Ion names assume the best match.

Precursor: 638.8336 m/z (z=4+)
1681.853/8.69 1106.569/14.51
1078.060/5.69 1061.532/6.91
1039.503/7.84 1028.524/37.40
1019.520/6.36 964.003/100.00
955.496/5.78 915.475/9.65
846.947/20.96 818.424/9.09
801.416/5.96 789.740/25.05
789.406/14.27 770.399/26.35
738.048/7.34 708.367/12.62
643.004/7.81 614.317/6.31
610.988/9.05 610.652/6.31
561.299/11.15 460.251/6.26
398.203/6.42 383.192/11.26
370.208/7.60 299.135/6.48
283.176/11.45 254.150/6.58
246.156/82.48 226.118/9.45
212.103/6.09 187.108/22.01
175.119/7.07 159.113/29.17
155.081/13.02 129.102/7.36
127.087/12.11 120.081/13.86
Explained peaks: [(175.119, "y_1"), (246.156, "y_2"), (460.251, "y_4"), (561.299, "y_5"), (708.367, "y_6"), (1039.503, "y_9"), (846.947, "y_15^2"), (915.475, "y_16^2"), (610.652, "y_16^3"), (964.003, "y_17^2"), (643.004, "y_17^3"), (1028.524, "y_18^2"), (1078.060, "y_19^2"), (1106.569, "y_20^2"), (738.048, "y_20^3"), (770.399, "y_21^3"), (789.406, "y_22^3"), (187.108, "b_2"), (398.203, "b_5"), (955.496, "y_17-NH3^2"), (1019.520, "y_18-H2O^2"), (226.118, "b_3-H2O"), (159.113, "a_2"), (370.208, "a_5"), (127.087, "internal GP-CO"), (155.081, "internal GP"), (212.103, "internal GPG"), (254.150, "internal PGV"), (299.135, "internal SGPG"), (383.192, "internal PGVE"), (120.081, "immonium F"), (610.988, "y_16^3 13C"), (789.740, "y_22^3 13C")]
Assignment: VSGPGVEPHGVLREVTTEFTVDAR, probability 99%
Modifications: none
Chemical formula: C111H178N32O37
Monoisotopic mass: 2551.3031 Da
Error: +0.9 ppm
Intensity explained: 91%
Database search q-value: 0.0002
Taxon: Homo sapiens
Order not shown by the fragments: V1-S2, G10-V15, T16-E18, V21-D22

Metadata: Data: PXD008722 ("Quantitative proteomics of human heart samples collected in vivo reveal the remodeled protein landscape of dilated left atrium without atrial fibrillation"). The sample material stems from Homo sapiens. Recorded for this sample: material: right atrium biopsy; clinical group: mitral valve regurgitation; fraction: 6. Protein cleavage by trypsin. Mass spectrometer Q Exactive, fragmentation HCD.